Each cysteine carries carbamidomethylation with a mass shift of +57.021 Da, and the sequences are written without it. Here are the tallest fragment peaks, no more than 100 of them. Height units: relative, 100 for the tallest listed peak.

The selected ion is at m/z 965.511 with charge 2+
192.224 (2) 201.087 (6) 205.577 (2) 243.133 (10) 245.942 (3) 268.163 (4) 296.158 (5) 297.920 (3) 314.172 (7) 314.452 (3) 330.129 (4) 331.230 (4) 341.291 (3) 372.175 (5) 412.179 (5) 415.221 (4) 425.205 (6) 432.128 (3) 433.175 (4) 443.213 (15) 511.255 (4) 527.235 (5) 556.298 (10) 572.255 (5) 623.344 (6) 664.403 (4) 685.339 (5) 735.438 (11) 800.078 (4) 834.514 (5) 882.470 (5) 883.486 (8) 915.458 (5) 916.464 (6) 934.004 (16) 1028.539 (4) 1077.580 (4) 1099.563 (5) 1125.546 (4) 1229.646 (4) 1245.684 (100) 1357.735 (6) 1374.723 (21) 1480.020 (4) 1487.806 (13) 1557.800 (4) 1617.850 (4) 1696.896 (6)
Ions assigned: y12 = 1245.684, y13 = 1374.723, b4 = 443.213, y14 = 1487.806, y7 = 735.438, b5 = 556.298, internal LE = 243.133, b3 = 314.172, b2 = 201.087, b4-H2O = 425.205, y12^2+ = 623.344, b6 = 685.339, b3-H2O = 296.158, internal EPAN = 412.179, internal ELE = 372.175, y8 = 834.514, a4 = 415.221, y3 = 331.230, y6 = 664.403
Putative IDs:
1. Q(+0.98)ALELEPANEVAGYLLAK - 99%
PTMs: deamidation on Q1
Chemical formula: C87H140N20O29
Calculated monoisotopic mass: 1929.0095 Da
Cleavages seen: 9 of 17
Protein: Thioredoxin (trxA1, A0A0D8FWZ9)
Protein positions: 127-144
Observed mass: 1929.007 Da

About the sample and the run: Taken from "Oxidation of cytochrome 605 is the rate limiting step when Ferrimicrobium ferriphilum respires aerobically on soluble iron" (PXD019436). Species of origin: Ferrimicrobium acidiphilum DSM 19497. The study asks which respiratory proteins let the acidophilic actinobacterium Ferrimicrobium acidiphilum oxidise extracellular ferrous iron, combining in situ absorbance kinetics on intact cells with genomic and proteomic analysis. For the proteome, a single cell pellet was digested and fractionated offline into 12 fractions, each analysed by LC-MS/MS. Conditions of this sample: strain: DSM 19497; material: cells. The peptides result from digestion with trypsin. Fragment spectra were generated by HCD and measured on Orbitrap Fusion.